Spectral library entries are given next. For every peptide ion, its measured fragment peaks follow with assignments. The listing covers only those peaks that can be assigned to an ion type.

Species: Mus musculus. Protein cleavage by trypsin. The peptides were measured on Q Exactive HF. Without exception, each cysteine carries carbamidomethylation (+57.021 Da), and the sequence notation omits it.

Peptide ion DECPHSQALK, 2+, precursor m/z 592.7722
84.081	163	imm. K-NH3
86.097	217	imm. L/I
88.040	29	a1
102.055	43	imm. E
110.071	64	imm. H
130.086	205	y1-NH3
133.043	925	imm. C(cam)
147.113	457	y1
207.124	73	int(PH-CO)
217.082	332	a2
235.120	82	int(PH)
245.077	321	b2
258.091	36	int(CP)
260.196	130	y2
290.079	59	int(EC)
331.235	93	y3
342.195	210	y6 2+
377.111	68	a3
381.717	40	y7-H2O 2+
390.721	171	y7 2+
405.108	224	b3
450.210	26	int(PHSQ)
459.293	66	y4
461.732	68	y8-H2O 2+
462.228	64	y8-NH3 2+
470.737	254	y8 2+
521.245	90	int(PHSQA)
526.252	102	y9-H2O 2+
535.251	41	y9 2+
546.319	304	y5
583.768	43	parent-H2O 2+
584.258	67	parent-NH3 2+
611.224	40	a5
634.332	103	int(PHSQAL)
639.217	40	b5
683.386	207	y6
726.245	38	b6
762.421	60	y7-H2O
780.437	999	y7
854.304	64	b7
923.430	28	y8-NH3
925.343	234	b8
940.463	119	y8
1038.421	81	b9
How sure: confident, 99%